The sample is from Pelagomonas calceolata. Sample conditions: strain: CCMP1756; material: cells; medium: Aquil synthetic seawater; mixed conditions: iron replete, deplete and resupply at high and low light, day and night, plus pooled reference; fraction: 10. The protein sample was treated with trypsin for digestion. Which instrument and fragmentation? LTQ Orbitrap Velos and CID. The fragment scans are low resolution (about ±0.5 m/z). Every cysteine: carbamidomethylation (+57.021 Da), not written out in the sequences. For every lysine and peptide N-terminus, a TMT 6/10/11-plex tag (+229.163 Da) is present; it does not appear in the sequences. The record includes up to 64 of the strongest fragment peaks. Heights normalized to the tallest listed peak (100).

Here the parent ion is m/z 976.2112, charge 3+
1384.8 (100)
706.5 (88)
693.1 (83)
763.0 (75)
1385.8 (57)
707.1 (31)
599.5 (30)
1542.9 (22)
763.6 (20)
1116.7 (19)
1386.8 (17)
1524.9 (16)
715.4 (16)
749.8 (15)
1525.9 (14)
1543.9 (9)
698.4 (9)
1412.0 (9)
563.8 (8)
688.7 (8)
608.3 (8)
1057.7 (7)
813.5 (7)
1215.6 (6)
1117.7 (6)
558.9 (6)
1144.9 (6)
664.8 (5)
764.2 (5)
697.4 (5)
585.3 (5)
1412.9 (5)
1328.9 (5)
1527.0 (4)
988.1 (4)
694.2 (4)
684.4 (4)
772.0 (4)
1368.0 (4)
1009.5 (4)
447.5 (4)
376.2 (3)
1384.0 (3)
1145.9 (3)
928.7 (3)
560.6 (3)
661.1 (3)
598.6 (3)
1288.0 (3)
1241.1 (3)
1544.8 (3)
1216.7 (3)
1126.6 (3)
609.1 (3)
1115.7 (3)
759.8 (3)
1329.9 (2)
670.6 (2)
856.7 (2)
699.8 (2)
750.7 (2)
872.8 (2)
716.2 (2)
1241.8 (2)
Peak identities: 447.5 (y2 +AK), 688.7 (y4 +QL), 1116.7 (y8), 558.9 (y8^2), 1384.8 (y11 +PGN), 693.1 (y11^2), 749.8 (y12^2 +I), 856.7 (y14^2 +LT), 585.3 (b3 +IEI), 698.4 (b4 +L), 813.5 (b5 +D), 1215.6 (b9), 1328.9 (b10 +L), 715.4 (b11^2 +T), 1542.9 (b12 +I), 772.0 (b12^2), 1126.6 (b8-H2O), 706.5 (b11-H2O^2), 1524.9 (b12-H2O), 763.0 (b12-H2O^2), 1117.7 (y8 13C), 1216.7 (b9 13C), 1329.9 (b10 13C), 1385.8 (y11 13C), 1525.9 (b12-H2O 13C), 1543.9 (b12 13C)
Proposed sequence: IEILDDESALTIPGNPM(ox)LAQLAK
Certainty: 99%
Other contenders: n/a
Calculated mass: 2925.6139 Da
Bond coverage: 10 of 22
Precursor neutral mass: 2925.612 Da
Residues whose order the peaks leave open: I1-I3, D6-A9, P13-N15, P16-A19, Q20-L21, A22-K23